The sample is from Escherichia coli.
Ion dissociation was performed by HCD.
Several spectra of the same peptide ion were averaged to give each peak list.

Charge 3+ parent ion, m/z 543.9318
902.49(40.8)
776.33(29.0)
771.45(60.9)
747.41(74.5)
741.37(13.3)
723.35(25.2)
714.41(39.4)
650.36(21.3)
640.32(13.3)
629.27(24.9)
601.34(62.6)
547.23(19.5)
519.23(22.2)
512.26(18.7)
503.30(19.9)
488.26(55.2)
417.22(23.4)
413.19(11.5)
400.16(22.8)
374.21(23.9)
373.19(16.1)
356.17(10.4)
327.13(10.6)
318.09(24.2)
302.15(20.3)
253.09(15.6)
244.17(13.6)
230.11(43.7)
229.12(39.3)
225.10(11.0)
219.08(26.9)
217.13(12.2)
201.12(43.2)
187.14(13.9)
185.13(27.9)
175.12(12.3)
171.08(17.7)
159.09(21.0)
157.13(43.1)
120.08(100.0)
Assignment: FAHGVQTLFFDHPN
Posterior probability: 99%
Matched intensity: 29%
Bond coverage: 8 of 13
Source protein: Cytoplasmic alpha-amylase (amyA, P26612)
Taxon: Escherichia coli
Order taken from the database: F1-H3, F10-H12, P13-N14
Fragment ions: [(120.08, "imm(F)"), (230.11, "y2"), (356.17, "b3"), (400.16, "internal-FDH"), (413.19, "b4"), (512.26, "b5"), (547.23, "internal-FFDH"), (629.27, "y5"), (640.32, "b6"), (723.35, "b7-H2O"), (741.37, "b7"), (776.33, "y6")]